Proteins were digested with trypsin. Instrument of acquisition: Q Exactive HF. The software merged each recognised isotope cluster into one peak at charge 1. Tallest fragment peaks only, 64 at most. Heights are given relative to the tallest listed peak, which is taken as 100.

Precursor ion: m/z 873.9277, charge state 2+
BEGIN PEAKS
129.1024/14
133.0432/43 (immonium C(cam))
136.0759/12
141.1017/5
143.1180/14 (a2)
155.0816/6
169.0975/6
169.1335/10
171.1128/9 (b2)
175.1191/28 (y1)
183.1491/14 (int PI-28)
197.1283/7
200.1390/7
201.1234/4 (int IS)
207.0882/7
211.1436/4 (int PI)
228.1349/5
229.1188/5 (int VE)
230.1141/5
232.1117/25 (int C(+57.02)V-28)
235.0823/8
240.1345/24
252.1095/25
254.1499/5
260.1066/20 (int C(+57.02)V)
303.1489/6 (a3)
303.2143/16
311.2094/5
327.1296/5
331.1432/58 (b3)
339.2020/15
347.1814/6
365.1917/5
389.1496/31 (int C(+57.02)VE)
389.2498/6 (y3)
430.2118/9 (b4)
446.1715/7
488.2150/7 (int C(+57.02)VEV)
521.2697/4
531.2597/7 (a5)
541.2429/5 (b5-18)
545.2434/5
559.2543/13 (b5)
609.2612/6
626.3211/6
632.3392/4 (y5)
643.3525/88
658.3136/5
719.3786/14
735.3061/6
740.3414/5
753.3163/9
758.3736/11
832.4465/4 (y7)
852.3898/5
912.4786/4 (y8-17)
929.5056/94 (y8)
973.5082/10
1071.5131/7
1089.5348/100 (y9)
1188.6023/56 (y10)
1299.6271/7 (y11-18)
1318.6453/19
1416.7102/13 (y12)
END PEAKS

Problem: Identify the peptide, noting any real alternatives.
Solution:
* GIC(+57.02)VEVC(+57.02)PISNETLR [near certain, 99%]

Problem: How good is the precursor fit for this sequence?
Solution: Theoretical m/z 873.9293; mass error -1.8 ppm.

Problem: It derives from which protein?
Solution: adenosine deaminase (BJF96_g5408, A0AA44WHP6), residues 424 to 438 (not unique: other genes encoding it, 1).